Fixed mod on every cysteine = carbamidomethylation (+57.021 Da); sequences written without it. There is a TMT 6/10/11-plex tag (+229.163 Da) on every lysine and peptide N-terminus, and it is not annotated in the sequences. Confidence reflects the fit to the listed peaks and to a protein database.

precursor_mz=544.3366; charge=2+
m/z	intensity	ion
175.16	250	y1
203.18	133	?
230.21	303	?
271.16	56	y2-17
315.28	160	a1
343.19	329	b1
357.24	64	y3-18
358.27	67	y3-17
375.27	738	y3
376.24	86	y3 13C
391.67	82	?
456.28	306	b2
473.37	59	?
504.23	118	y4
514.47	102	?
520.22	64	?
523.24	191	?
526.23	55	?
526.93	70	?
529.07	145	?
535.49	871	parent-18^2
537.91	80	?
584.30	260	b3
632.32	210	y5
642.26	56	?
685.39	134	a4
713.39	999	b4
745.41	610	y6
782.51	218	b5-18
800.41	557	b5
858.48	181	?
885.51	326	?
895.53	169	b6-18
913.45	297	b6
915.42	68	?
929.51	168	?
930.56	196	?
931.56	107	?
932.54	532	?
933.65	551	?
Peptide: LLQESLR 99%
Chemical formula: C45[13C]4H87N12[15N]O14
Calculated mass: 1086.6600 Da
Bond coverage: 6 of 6
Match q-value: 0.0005
Species: Paratrimastix pyriformis
Measured neutral mass: 1086.659 Da

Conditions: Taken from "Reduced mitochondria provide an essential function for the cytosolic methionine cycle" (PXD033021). In terms of species, the sample is from Paratrimastix pyriformis. Recorded for this sample: material: cells; tmt channels: differential centrifugation subcellular fractions (LOPIT). Enzyme used for proteolysis: trypsin. The spectra come from Orbitrap Fusion, and fragmentation was by CID. Expect fragment mass errors of up to 0.5 m/z.